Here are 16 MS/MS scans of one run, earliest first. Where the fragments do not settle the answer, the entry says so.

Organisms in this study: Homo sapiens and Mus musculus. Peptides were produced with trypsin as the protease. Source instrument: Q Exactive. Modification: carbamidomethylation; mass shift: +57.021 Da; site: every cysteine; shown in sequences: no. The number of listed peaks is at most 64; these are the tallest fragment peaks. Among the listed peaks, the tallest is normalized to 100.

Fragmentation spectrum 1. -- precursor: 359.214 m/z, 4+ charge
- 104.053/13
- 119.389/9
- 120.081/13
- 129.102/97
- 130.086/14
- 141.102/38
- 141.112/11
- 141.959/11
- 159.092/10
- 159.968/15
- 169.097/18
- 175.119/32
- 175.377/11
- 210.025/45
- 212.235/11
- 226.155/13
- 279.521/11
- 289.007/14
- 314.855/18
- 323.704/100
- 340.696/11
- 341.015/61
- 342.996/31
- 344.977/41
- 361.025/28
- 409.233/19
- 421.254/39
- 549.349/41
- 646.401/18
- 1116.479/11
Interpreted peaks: nothing assigned
Sequence: no peptide assigned

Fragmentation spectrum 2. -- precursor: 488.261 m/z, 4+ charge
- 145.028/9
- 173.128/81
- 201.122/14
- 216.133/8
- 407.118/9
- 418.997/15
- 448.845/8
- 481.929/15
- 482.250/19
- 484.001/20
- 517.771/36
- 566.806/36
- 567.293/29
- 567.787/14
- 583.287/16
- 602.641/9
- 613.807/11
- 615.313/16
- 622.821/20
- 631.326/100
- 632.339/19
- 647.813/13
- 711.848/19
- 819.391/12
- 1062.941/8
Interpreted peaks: nothing assigned
Sequence: no peptide assigned

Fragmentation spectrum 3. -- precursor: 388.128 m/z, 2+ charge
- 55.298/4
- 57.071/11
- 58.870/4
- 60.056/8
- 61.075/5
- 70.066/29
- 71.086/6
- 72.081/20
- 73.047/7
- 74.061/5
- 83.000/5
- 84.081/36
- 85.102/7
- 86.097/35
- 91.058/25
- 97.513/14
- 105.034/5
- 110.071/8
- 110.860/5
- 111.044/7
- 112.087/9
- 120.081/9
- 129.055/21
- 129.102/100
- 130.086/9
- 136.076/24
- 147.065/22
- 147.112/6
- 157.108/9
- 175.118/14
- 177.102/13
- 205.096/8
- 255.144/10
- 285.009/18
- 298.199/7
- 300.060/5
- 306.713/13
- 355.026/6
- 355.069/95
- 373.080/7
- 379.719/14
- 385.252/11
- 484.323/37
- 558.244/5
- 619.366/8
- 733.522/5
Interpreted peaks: nothing assigned
Sequence: no reliable match

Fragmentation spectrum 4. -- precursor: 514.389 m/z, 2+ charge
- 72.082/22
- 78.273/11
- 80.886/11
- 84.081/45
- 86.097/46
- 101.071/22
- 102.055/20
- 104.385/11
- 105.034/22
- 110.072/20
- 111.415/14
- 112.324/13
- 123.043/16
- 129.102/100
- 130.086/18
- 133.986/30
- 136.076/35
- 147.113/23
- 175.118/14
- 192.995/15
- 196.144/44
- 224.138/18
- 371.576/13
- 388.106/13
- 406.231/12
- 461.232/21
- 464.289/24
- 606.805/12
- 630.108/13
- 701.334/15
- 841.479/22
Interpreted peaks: nothing assigned
Sequence: no reliable match

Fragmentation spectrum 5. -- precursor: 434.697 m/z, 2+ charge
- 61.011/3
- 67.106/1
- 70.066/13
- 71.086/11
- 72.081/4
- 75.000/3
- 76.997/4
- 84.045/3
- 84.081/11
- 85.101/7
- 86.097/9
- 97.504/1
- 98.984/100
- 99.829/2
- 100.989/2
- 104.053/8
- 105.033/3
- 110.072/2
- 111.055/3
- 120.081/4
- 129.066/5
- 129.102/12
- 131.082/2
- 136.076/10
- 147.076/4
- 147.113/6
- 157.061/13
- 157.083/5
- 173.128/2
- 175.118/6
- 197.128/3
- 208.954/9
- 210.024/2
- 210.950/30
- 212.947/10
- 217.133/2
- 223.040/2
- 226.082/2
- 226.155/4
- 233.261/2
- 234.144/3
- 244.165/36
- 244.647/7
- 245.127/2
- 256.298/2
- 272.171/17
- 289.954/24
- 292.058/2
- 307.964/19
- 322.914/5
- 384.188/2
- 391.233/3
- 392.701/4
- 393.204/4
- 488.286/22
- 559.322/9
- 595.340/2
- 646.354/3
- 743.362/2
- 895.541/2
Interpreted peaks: nothing assigned
Sequence: unassigned

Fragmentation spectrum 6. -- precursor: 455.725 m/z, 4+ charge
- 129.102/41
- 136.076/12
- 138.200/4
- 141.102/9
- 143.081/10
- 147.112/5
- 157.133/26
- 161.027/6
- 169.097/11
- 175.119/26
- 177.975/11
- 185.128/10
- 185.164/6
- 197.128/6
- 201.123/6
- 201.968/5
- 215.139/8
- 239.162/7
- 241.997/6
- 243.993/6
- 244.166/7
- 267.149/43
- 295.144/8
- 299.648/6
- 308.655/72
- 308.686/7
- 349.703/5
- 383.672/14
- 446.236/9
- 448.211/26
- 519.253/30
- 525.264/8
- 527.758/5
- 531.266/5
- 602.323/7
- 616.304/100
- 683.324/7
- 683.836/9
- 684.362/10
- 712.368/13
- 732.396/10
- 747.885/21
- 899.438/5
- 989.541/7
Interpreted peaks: nothing assigned
Sequence: no peptide assigned

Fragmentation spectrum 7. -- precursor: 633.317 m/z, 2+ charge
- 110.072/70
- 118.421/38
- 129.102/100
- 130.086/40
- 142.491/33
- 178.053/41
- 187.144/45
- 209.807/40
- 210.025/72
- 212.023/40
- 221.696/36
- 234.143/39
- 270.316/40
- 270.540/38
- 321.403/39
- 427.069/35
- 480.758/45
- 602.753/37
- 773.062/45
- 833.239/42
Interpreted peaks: nothing assigned
Sequence: unknown

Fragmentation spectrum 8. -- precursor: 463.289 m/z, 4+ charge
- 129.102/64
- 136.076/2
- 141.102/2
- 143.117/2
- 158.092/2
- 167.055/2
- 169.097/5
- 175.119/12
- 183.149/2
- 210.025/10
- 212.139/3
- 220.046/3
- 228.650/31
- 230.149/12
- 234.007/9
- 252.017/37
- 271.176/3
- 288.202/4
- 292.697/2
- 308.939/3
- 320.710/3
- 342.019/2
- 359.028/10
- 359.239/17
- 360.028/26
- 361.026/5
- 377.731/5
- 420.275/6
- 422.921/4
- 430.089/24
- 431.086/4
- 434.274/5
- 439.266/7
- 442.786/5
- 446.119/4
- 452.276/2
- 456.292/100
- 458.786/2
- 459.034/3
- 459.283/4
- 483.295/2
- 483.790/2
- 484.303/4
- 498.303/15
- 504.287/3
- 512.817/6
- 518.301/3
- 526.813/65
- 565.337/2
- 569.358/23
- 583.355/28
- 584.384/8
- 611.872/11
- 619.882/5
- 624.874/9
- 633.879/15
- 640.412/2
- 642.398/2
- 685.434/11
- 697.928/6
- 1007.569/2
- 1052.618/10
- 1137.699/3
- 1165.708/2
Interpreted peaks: nothing assigned
Sequence: none found

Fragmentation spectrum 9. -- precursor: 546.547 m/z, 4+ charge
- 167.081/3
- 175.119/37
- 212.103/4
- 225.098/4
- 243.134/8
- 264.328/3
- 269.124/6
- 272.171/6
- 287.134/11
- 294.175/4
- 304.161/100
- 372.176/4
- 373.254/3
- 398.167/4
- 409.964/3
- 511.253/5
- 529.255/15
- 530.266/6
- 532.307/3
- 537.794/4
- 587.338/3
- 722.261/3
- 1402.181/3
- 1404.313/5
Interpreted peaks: nothing assigned
Sequence: no confident match

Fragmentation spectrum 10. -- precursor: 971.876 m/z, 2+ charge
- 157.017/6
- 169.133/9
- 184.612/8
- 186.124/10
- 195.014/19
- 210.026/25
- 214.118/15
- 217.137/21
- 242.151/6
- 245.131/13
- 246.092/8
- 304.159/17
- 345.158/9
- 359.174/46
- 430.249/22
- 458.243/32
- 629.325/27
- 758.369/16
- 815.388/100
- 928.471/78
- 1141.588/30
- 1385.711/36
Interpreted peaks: nothing assigned
Sequence: no reliable match

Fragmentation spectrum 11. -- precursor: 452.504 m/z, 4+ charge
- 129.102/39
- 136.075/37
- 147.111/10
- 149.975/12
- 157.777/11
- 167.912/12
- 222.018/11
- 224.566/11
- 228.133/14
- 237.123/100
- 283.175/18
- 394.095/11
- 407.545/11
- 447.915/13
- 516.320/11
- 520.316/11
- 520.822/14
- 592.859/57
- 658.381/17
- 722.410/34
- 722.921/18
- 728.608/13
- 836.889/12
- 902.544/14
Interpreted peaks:
ion	m/z
y1+	147.111
y7+	902.544
y10++	592.859
y11++	658.381
y13++	722.410
y1-H2O+	129.102
a2+	237.123
int(VGA)	228.133
int(PGK)	283.175
imm Y	136.075
Sequence: TYVGAMPGKIIQCLKK
Posterior probability: 0.90
Alternative assignments: nothing close
Intensity explained: 66%; Residues the ladder does not order: T1-V3, G4-A5, P7-K9, I10-K15

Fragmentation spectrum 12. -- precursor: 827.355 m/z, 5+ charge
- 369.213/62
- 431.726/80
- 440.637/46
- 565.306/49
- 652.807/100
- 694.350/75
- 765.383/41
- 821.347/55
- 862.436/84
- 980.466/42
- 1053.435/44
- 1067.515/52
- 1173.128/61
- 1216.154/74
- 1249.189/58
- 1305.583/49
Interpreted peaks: nothing assigned
Sequence: no peptide assigned

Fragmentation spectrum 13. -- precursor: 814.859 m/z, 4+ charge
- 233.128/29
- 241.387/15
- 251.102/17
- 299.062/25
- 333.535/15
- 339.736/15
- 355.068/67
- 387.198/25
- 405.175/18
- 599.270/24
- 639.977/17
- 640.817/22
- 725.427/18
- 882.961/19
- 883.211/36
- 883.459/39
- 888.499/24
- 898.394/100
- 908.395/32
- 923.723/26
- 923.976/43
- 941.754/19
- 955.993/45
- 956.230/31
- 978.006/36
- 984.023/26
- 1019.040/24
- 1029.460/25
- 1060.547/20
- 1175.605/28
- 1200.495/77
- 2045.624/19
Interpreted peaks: nothing assigned
Sequence: none found

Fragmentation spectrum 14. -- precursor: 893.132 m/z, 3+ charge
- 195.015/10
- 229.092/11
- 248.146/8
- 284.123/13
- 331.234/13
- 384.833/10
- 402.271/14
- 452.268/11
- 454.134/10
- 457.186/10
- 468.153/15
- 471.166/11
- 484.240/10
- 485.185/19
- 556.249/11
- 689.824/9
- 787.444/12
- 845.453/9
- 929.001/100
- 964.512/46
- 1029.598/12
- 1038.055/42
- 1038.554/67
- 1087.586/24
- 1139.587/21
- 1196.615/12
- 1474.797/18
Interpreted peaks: nothing assigned
Sequence: none found

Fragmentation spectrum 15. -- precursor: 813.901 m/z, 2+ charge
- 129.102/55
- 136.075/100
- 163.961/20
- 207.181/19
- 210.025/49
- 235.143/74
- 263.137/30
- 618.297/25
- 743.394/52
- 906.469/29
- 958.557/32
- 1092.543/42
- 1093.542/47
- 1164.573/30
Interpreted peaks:
ion	m/z
y5+	743.394
y6+	906.469
y7+	1092.543
b2+	263.137
a2+	235.143
imm Y	136.075
y7+ isotope	1093.542
Sequence: YVEAAWYPWWVR picked at isotope +1
Posterior probability: 0.90
Alternative assignments: nothing close
Intensity explained: 62%; Residues the ladder does not order: Y1-V2, E3-A5, P8-R12

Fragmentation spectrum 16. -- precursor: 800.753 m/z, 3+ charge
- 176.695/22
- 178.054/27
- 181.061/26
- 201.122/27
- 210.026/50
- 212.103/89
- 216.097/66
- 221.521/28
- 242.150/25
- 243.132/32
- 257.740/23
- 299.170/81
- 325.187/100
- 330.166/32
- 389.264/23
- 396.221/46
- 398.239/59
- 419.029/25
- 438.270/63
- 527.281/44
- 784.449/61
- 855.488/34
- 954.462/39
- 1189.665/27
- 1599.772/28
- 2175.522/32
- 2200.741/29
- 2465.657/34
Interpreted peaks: nothing assigned
Sequence: not identified